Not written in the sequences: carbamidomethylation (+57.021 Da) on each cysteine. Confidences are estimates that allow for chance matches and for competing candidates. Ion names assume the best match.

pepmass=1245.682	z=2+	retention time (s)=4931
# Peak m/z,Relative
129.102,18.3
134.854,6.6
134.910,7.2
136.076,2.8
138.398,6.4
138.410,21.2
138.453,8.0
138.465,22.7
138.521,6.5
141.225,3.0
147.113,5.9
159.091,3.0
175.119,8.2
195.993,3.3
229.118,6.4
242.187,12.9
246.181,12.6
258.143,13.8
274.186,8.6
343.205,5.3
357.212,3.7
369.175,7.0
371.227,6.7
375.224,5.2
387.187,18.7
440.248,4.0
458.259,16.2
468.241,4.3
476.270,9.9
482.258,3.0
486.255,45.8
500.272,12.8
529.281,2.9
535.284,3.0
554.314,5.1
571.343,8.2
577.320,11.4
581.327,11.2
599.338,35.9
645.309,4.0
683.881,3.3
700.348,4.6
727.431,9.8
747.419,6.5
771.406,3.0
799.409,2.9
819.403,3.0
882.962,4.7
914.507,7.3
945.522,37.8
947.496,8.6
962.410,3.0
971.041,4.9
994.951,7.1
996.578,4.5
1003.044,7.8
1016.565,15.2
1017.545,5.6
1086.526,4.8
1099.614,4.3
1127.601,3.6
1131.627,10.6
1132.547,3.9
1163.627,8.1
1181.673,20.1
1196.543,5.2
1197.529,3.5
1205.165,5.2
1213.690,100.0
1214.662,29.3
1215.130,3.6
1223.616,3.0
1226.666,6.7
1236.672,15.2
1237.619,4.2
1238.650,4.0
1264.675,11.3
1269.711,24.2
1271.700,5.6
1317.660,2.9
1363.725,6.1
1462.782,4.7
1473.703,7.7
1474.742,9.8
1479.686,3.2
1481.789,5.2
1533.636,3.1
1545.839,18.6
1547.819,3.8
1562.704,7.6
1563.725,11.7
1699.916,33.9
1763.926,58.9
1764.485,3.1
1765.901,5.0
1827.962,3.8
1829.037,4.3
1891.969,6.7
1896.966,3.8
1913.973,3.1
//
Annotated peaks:
y1 +K	147.113
y2 +V	246.181
y3 +E	375.224
y4 +T	476.270
y5 +T	577.320
y7 +GL	747.419
y9 +PT	945.522
y10 +A	1016.565
y11 +F	1163.627
y12 +T	1264.675
y13 +V	1363.725
y17	1763.926
y19²⁺ +IK	1003.044
y22²⁺ +TGV	1131.627
b2 +VE	229.118
b4 +TG	387.187
b5 +V	486.255
b6 +I	599.338
b7 +K	727.431
b11	1127.601
b12 +V	1226.666
b15 +TFA	1545.839
y1-H2O	129.102
y3-H2O	357.212
y4-H2O	458.259
y17-CH4SO	1699.916
b4-H2O	369.175
b5-H2O	468.241
b6-H2O	581.327
a6	571.343
a11	1099.614
precursor-H2O²⁺	1236.672
internal-IK	242.187
internal-TGV	258.143
internal-TGVI	371.227
Candidate: VETGVIKPGM(+15.99)VVTFAPTGLTTEVK (0.99)
Formula: C112H188N26O35S | Calculated mass: 2489.3451 Da | Cleavages seen: 16 of 23 | Residues whose order the peaks leave open: V1-E2, T3-G4, P8-V11, P16-T17, G18-L19

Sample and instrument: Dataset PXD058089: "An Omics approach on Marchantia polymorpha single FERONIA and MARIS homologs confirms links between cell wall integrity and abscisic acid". Taxonomy: Marchantia polymorpha. Conditions of this sample: run type: fraction series; material: thallus with rhizoids; pooled conditions: Tak-1, Tak-2, Mpfer-1, Mpmri-1; extract: strong cation exchange fractionation; fraction: SCX fraction 8. Digest: trypsin. Spectra from Q Exactive Plus, fragmentation method HCD.